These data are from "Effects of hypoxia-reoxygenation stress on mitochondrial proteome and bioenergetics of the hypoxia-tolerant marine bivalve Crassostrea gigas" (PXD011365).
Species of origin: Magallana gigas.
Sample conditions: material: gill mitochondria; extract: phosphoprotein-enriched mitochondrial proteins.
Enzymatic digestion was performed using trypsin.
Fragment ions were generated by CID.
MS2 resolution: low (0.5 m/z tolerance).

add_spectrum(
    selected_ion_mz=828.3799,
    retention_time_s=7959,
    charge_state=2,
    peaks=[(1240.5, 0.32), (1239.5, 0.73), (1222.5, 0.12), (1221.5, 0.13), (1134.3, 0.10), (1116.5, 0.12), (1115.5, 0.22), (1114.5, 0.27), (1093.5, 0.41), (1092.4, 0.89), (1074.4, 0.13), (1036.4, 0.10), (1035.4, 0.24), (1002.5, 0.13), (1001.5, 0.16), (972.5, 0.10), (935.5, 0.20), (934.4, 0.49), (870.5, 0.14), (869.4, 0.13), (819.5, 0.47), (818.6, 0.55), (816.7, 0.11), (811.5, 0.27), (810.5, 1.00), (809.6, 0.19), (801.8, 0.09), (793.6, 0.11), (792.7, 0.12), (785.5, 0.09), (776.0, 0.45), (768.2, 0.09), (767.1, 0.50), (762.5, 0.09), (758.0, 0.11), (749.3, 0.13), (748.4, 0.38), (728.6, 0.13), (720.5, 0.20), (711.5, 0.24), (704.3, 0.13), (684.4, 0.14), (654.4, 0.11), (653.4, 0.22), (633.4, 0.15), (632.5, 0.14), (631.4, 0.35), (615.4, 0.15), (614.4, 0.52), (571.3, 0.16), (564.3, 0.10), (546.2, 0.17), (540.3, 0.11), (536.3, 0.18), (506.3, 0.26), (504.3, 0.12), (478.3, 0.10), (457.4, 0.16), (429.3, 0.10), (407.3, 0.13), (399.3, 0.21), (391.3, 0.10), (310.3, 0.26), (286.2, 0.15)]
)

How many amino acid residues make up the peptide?
Residue count: 14.

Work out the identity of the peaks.
504.3 → y4
633.4 → y5 +E
748.4 → y6 +D
934.4 → y7 +W
1035.4 → y8 +T
1092.4 → y9 +G
1239.5 → y10 +F
720.5 → y12(2+) +SI
564.3 → b5
1074.4 → y9-H2O
1221.5 → y10-H2O
399.3 → b4-H2O
546.2 → b5-H2O
704.3 → b7-H2O
536.3 → a5
776.0 → b13(2+) or y13-H2O(2+)
749.3 → y6 isotope
935.5 → y7 isotope
1036.4 → y8 isotope
1093.5 → y9 isotope
1240.5 → y10 isotope

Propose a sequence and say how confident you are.
SESIFGTWDELERS (confidence 0.99)

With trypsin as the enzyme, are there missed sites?
It contains 1, located after R13.